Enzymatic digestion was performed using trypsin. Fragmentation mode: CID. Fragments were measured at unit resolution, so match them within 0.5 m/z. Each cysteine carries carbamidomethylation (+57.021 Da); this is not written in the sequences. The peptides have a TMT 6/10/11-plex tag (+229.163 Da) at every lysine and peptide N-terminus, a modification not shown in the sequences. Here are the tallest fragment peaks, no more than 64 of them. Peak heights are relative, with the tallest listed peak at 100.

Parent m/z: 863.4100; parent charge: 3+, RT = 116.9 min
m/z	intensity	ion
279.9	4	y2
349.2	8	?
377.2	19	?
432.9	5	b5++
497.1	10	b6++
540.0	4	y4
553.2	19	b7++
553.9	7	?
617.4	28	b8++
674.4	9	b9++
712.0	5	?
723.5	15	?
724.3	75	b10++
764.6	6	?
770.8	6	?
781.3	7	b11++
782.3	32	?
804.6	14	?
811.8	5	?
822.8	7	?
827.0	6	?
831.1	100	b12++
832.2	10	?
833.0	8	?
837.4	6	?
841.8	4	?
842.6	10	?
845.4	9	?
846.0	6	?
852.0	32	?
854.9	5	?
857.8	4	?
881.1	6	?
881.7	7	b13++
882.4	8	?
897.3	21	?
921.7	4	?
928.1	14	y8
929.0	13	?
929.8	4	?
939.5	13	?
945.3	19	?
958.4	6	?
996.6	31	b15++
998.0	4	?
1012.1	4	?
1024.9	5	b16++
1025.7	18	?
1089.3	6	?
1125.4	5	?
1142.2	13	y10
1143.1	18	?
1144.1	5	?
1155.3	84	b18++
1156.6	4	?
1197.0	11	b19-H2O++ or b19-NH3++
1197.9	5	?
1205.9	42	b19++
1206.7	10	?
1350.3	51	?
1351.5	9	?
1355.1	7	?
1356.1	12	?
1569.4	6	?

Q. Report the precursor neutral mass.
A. By the relation M = (m/z − 1.00728) × 3, M is 2587.208 Da.

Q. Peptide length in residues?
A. 20 amino acid residues.

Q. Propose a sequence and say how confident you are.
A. {"RDYSLQIQNVDVTDDGPYTC": "99%"}

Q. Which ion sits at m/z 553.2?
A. The ion b7++ gives the peak at m/z 553.2; it corresponds to the first 7 residues (RDYSLQI), charge 2+.

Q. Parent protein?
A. Neuronal growth regulator 1 (NEGR1, Q7Z3B1, Homo sapiens), residues 99 to 118; it is shared, with other genes numbering 1.

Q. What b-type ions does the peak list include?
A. b5, b6, b7, b8, b9, b10, b11, b12, b13, b15, b16, b18 and b19.

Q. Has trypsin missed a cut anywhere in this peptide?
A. 1: after R1.